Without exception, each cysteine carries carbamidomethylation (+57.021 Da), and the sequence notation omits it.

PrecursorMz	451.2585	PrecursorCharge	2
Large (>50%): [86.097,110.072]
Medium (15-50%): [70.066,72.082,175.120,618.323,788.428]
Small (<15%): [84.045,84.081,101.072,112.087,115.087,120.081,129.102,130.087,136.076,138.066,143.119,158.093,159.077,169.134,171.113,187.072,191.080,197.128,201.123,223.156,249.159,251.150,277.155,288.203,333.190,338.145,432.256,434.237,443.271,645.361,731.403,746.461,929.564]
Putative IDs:
#1 IGLGEVTGR, probability 99%
Calculated mass: 900.5029 Da; Precursor error: -0.5 ppm; Intensity explained: 54%; Bond coverage: 6 of 8; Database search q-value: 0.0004
Assigned peaks: 175.120 = y1, 333.190 = y3, 432.256 = y4, 618.323 = y6, 731.403 = y7, 788.428 = y8, 171.113 = b2, 158.093 = y1-17, 143.119 = a2, 159.077 = int TG, 187.072 = int GE, 201.123 = int VT, 72.082 = immonium V, 84.045 = immonium E-18, 86.097 = immonium L/I, 112.087 = immonium R-17

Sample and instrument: The sample comes from Streptomyces rimosus subsp. rimosus. Conditions of this sample: material: cells. Digest: trypsin. These spectra were measured on Q Exactive HF. Multiply charged fragments may be listed at their singly charged m/z, since the data were charge-deconvoluted.